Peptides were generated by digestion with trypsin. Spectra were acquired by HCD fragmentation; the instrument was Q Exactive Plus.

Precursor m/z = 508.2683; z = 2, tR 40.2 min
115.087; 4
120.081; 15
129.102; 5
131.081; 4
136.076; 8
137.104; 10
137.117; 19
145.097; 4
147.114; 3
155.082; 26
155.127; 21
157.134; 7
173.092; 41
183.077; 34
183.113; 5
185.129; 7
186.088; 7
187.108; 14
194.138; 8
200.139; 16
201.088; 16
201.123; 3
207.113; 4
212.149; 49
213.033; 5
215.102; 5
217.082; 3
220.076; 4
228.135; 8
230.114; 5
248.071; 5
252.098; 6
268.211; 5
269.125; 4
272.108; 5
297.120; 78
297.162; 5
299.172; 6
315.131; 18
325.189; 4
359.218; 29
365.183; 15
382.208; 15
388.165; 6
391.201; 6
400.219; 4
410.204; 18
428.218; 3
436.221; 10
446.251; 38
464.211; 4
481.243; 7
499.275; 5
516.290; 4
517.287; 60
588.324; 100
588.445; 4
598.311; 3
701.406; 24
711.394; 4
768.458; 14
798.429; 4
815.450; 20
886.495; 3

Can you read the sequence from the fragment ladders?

The neutral mass is 1014.522 Da for the 2+ precursor at m/z 508.2683.

y series (read from the C-terminus; start 19.018, water plus a proton):
y1 155.127: +136.109 = K(+8.01)
y2 212.149: +57.022 = G
y3 359.218: +147.069 = F
y4 446.251: +87.033 = S
y5 517.287: +71.036 = A
y6 588.324: +71.037 = A
y7 701.406: +113.082 = L/I
y8 815.450: +114.044 = N
y9 886.495: +71.045 = A
The whole peptide (MH+) lies 129.03 above the last y ion, matching E

The b series is read from the N-terminus and starts from a proton (1.007):
b2 201.088: +200.081 = a gap that may be A + E, or C + P (this step gives no order)
b3 315.131: +114.043 = N
b4 428.218: +113.087 = L/I

It matches EANLAASFGK[Label:13C(6)15N(2)], which is 1014.523 Da by calculation. The ladders do not distinguish L from I.

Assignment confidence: 99%
Identified fragments: 120.081 = immonium F, 137.117 = y1-H2O, 155.127 = y1, 157.134 = int LA-CO, 173.092 = a2, 183.077 = b2-H2O, 185.129 = int LA, 186.088 = int AN, 194.138 = y2-H2O, 200.139 = int NL-CO, 201.088 = b2, 212.149 = y2, 228.135 = int NL, 230.114 = int AAS, 297.120 = b3-H2O, 299.172 = int ANL, 315.131 = b3, 359.218 = y3, 400.219 = a4, 410.204 = b4-H2O, 428.218 = b4, 446.251 = y4, 481.243 = b5-H2O, 499.275 = y5-H2O, 517.287 = y5, 588.324 = y6, 701.406 = y7, 798.429 = y8-NH3, 815.450 = y8, 886.495 = y9